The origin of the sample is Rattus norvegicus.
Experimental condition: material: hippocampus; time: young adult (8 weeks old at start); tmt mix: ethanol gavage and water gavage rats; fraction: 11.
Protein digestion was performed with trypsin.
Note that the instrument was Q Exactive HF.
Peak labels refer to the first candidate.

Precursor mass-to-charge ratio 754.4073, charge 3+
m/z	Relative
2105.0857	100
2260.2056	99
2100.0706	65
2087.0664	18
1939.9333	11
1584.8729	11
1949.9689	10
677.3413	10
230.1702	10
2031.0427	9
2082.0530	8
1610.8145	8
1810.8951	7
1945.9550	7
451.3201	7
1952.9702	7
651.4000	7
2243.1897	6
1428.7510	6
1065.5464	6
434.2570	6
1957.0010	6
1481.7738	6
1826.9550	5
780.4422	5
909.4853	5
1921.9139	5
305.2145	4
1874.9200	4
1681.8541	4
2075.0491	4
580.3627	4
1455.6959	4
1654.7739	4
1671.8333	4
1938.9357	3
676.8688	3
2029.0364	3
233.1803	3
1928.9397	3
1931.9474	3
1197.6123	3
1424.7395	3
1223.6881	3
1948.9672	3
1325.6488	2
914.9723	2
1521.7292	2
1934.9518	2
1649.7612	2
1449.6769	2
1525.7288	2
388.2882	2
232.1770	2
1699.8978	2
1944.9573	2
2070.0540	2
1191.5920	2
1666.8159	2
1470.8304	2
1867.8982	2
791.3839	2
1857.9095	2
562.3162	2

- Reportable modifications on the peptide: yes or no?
  Yes, specifically a TMTpro tag on the N-terminus, a TMTpro tag on K6 and a TMTpro tag on K12.

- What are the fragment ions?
  451.32	y1+
580.36	y2+
651.40	y3+
780.44	y4+
909.49	y5+
1470.83	y7+
1584.87	y8+
1699.90	y9+
434.26	b1+
562.32	b3+
677.34	b4+
791.38	b5+
1223.69	b6+
676.87	b7++
1481.77	b8+
1610.81	b9+
1681.85	b10+
1810.90	b11+
305.21	cleaved tag

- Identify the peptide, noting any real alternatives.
  (tmtpro)-EGADNK(tmtpro)EEEAEK(tmtpro)
How sure: confident, 99%